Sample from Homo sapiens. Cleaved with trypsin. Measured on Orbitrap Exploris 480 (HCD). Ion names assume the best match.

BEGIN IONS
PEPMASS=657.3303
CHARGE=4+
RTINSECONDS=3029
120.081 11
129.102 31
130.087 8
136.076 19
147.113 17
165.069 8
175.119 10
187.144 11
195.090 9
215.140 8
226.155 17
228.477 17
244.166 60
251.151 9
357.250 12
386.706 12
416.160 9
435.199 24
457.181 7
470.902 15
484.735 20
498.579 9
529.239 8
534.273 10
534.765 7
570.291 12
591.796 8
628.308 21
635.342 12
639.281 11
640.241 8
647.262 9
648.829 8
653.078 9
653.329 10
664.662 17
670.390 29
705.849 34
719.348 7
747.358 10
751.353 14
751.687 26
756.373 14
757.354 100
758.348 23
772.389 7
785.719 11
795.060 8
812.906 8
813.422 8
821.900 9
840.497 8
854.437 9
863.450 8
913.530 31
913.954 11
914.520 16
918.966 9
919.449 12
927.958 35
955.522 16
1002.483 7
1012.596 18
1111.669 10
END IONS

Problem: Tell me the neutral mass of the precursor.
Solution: 2625.292 Da, from (m/z − 1.00728) × 4.

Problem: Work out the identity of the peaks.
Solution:
- y1, 147.11
- y2, 244.17
- y3, 357.25
- y5, 635.34
- y6, 772.39
- y6²⁺, 386.71
- y8, 1002.48
- b5, 628.31
- b9²⁺, 591.80
- b11²⁺, 705.85
- b11³⁺, 470.90
- b12²⁺, 756.37
- b13²⁺, 812.91
- b14²⁺, 863.45
- b15²⁺, 927.96
- b16³⁺, 664.66
- b18³⁺, 757.35
- b19³⁺, 795.06
- y1-H2O, 129.10
- y1-NH3, 130.09
- y2-H2O, 226.16
- b6-NH3, 758.35
- b12-H2O²⁺, 747.36
- b14-H2O²⁺, 854.44
- b15-H2O²⁺, 918.97
- b15-NH3²⁺, 919.45
- prec-NH3⁴⁺, 653.08
- internal TL-CO, 187.14
- internal TL, 215.14
- internal HL, 251.15
- internal HYD, 416.16
- internal HYDI, 529.24
- imm(F), 120.08
- imm(Y), 136.08
- prec-NH3⁴⁺+i, 653.33

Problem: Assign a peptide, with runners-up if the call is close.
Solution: QRVEDFNRHLDTLTEHYDIPK (confidence 99%)